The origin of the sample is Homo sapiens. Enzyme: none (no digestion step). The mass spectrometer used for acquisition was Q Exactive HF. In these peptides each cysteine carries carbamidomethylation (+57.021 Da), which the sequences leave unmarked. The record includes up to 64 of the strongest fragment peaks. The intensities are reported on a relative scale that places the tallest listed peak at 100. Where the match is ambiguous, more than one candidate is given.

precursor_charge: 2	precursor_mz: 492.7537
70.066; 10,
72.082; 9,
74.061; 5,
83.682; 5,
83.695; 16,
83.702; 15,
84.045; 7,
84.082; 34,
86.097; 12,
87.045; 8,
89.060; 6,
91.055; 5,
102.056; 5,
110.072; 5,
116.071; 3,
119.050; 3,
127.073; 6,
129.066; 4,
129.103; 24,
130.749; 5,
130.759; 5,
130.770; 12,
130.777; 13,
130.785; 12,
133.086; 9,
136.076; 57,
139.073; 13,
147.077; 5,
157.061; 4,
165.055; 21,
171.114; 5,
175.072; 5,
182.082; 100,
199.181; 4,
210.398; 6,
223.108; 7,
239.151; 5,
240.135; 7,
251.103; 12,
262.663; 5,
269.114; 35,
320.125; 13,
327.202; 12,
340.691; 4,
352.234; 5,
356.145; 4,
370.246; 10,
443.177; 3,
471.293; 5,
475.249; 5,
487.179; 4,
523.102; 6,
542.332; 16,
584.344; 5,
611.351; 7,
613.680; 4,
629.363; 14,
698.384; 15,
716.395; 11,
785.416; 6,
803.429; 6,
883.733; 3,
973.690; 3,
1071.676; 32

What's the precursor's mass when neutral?
983.493 Da, from (m/z − 1.00728) × 2.

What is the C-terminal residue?
Tyrosine [Y].

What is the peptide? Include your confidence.
KQITASSSY [confident, 99%]

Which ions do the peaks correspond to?
182.082 -> y1 +Y, 269.114 -> y2 +S, 356.145 -> y3 +S, 443.177 -> y4 +S, 370.246 -> b3 +KQI, 471.293 -> b4 +T, 542.332 -> b5 +A, 629.363 -> b6 +S, 716.395 -> b7 +S, 803.429 -> b8 +S, 251.103 -> y2-H2O, 239.151 -> b2-H2O, 240.135 -> b2-NH3, 352.234 -> b3-H2O, 262.663 -> b5-H2O^2, 611.351 -> b6-H2O, 698.384 -> b7-H2O, 785.416 -> b8-H2O, 147.077 -> internal SS-CO, 157.061 -> internal SS-H2O, 175.072 -> internal SS, 74.061 -> imm T, 84.045 -> imm Q-NH3, 84.082 -> imm K-NH3, 86.097 -> imm L/I, 136.076 -> imm Y

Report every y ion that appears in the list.
y1, y2, y3 and y4.